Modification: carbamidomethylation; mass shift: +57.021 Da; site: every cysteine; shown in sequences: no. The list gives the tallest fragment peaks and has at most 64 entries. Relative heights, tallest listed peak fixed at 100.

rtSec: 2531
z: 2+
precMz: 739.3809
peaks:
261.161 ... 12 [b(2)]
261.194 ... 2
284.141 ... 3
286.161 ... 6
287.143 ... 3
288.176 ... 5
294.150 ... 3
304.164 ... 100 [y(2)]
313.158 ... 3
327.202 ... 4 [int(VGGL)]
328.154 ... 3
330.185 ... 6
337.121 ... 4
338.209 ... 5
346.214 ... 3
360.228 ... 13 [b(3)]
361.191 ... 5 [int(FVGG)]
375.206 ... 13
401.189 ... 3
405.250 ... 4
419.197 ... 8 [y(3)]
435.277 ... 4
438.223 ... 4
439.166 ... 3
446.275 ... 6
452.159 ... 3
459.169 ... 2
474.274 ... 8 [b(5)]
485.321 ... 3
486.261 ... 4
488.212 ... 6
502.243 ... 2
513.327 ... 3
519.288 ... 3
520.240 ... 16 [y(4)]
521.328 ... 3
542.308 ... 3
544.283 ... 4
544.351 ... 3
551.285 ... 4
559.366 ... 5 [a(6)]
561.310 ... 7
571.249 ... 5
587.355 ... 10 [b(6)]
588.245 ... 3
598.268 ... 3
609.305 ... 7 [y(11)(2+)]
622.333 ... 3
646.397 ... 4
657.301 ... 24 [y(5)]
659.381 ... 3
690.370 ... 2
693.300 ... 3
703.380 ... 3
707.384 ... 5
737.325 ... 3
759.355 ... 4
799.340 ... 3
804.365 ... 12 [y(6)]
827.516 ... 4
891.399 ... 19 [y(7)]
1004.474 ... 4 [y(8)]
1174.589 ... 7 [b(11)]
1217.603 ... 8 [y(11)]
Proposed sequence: IFVGGLSFHTDER (99%)
Elemental formula: C67H100N18O20
Precursor mass error: +7.5 ppm
Protein: Uncharacterized protein (LOC123447135, A0A8I6X8X3)
Position in protein: 9-21
Organism: Hordeum vulgare
Residues the ladder does not order: I1-F2, E12-R13

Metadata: The sample was obtained from Hordeum vulgare. Protein digestion was performed with trypsin. Instrument for these spectra: maXis.